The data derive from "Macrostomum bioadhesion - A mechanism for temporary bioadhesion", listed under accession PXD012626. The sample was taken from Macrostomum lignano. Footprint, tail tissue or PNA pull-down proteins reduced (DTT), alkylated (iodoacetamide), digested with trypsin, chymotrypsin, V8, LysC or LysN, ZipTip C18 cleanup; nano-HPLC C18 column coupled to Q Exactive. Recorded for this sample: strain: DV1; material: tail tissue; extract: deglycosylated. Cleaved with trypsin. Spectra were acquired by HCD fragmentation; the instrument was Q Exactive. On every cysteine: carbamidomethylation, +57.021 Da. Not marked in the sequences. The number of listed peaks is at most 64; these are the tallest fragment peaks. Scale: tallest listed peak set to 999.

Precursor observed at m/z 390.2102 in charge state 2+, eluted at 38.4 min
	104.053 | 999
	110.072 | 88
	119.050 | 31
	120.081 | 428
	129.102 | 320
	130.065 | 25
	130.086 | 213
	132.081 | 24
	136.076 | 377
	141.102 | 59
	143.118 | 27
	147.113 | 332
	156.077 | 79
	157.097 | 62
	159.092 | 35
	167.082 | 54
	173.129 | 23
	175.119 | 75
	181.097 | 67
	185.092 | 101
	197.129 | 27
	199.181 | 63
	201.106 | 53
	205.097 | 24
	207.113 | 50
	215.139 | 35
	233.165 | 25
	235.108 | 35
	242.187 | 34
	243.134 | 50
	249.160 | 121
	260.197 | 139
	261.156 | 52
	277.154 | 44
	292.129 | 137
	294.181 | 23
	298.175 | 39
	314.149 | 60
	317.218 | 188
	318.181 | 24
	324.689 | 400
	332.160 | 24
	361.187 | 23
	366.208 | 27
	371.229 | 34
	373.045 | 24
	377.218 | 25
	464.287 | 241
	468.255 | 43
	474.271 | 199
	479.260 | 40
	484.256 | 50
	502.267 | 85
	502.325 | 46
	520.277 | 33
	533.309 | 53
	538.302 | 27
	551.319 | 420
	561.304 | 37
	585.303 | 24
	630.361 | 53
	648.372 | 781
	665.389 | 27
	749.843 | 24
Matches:
  MPSFGLK 99%
Formula: C36H58N8O9S | Mass error: +1.4 ppm | Intensity explained: 72% | Bond coverage: 6 of 6 | Stretches of unproven order: none
Explained peaks: 104.05 = immonium M | 120.08 = immonium F | 129.10 = y1-18 | 130.09 = y1-17 | 147.11 = y1 | 157.10 = int. PS-28 | 167.08 = int. PS-18 | 185.09 = int. PS | 201.11 = a2 | 205.10 = int. FG | 207.11 = int. SF-28 | 235.11 = int. SF | 242.19 = y2-18 | 260.20 = y2 | 292.13 = int. SFG | 314.15 = int. PSF-18 | 317.22 = y3 | 318.18 = int. FGL | 324.69 = y6^2 | 332.16 = int. PSF | 464.29 = y4 | 502.27 = int. PSFGL | 533.31 = y5-18 | 551.32 = y5 | 630.36 = y6-18 | 648.37 = y6